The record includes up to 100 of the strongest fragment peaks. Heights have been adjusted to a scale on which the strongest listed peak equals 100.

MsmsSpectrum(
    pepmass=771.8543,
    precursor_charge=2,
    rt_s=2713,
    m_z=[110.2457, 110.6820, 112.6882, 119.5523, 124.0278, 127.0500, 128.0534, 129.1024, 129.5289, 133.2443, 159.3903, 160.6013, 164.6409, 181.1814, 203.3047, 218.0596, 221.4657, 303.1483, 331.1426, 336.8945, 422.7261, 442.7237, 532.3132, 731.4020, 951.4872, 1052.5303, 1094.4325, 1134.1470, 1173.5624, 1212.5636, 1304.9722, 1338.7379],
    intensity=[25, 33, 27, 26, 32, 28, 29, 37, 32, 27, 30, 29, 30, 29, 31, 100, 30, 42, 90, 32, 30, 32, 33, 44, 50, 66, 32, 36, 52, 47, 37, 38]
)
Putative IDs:
- GC(+57.02)IEAYASGM(+15.99)ALQR (toss-up)
Labelled peaks: b(2) 218.0596 | a(3) 303.1483 | b(3) 331.1426 | y(11) 1212.5636

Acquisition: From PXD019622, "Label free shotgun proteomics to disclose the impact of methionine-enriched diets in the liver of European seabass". Organism of origin: Dicentrarchus labrax. The sample was digested using trypsin. The mass spectrometer was Q Exactive.